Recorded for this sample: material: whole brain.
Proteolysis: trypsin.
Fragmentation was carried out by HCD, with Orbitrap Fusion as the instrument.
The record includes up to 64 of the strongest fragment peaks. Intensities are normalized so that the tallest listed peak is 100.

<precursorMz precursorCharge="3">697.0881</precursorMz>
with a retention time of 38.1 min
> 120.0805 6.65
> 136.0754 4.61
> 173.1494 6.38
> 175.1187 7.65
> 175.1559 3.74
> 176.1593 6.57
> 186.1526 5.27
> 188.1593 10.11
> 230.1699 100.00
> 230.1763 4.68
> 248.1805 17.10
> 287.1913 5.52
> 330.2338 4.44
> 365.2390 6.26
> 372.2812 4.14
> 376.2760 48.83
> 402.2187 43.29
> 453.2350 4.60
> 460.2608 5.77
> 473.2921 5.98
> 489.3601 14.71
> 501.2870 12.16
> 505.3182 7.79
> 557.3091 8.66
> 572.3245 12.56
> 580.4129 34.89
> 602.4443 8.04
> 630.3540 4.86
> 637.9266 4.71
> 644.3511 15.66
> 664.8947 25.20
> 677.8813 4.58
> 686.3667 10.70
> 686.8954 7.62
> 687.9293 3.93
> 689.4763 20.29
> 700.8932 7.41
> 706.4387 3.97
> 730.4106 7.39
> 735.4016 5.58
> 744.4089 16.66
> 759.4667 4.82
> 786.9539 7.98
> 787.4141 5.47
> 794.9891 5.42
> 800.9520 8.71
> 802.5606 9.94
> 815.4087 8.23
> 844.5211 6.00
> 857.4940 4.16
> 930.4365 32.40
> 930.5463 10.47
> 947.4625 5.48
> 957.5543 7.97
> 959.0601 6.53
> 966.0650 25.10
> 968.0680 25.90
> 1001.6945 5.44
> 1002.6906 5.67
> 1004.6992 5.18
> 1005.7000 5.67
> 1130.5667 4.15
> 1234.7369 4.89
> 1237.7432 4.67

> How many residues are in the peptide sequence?
Length: 13 residues.

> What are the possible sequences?
(tmt)-GDVANEDK(tmt)LSLLK(tmt) (prob. 99%)

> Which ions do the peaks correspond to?
376.2760,y1+ +K(tmt)
489.3601,y2+ +L
602.4443,y3+ +L
689.4763,y4+ +S
802.5606,y5+ +L
580.4129,y6++ +K(tmt)
637.9266,y7++ +D
759.4667,y9++ +NE
794.9891,y10++ +A
844.5211,y11++ +V
287.1913,b1+ +(tmt)-G
402.2187,b2+ +D
501.2870,b3+ +V
572.3245,b4+ +A
686.3667,b5+ +N
815.4087,b6+ +E
930.4365,b7+ +D
644.3511,b8++ +K(tmt)
700.8932,b9++ +L
744.4089,b10++ +S
800.9520,b11++ +L
857.4940,b12++ +L
735.4016,b10-H2O++
473.2921,a3+
787.4141,a6+
230.1699,intact tag